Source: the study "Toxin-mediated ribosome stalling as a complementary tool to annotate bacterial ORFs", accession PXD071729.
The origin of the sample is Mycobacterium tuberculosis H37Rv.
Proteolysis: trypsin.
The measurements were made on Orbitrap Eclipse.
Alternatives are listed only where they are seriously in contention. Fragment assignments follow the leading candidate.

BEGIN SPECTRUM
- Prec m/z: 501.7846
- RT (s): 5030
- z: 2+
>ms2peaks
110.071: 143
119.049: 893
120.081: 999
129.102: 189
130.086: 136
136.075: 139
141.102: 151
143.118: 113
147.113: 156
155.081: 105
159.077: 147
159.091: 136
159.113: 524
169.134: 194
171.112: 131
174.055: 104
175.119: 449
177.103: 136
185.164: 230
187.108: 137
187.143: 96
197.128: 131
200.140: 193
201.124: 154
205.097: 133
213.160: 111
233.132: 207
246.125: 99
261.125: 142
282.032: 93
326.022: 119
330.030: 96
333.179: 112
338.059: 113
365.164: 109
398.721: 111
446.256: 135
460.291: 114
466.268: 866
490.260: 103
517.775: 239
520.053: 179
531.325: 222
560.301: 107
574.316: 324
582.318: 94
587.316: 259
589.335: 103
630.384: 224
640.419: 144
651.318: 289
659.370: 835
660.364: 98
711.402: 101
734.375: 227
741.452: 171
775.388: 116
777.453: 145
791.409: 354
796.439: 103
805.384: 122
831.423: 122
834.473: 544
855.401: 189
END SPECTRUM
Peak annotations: 147.113 is y1+; 333.179 is y3+; 446.256 is y4+; 630.384 is y6+; 777.453 is y7+; 834.473 is y8+; 466.268 is y9++; 129.102 is y1-H2O+; 130.086 is y1-NH3+; 141.102 is a2+; 120.081 is immonium F
ID: APGFALLGEK
Match confidence: confident
Mods: none | Formula: C47H75N11O13 | Error: +0.1 ppm | Matched intensity: 27% | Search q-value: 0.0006 | Protein: GTPase Obg (obg, P9WMT1) | Organism: Mycobacterium tuberculosis | Measured neutral mass: 1001.555 Da | Residues the ladder does not order: A5-L6, G8-E9